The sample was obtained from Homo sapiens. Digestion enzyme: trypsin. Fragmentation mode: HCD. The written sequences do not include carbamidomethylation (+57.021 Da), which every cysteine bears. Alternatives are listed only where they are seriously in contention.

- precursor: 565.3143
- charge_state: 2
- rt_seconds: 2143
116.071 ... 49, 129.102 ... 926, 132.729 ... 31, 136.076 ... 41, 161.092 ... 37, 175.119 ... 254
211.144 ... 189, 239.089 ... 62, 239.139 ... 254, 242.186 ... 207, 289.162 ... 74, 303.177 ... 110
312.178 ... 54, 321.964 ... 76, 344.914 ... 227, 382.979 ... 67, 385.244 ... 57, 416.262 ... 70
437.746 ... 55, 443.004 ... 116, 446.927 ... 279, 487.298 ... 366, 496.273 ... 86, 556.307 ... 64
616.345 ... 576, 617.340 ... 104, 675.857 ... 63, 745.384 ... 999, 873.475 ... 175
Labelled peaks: 175.119 y1, 303.177 y2, 416.262 y3, 487.298 y4, 616.345 y5, 745.384 y6, 873.475 y7, 385.244 b3, 239.139 b2-H2O, 496.273 b4-H2O, 116.071 a1, 556.307 parent-H2O 2+, 242.186 int. LK
Peptide: [+42.0106]-TLKEEALQR, 0.99
Modified residues: acetylation on the N-terminus; Elemental formula: C48H84N14O17; Theoretical neutral mass: 1128.6139 Da; Error: +0.1 ppm; Intensity explained: 58%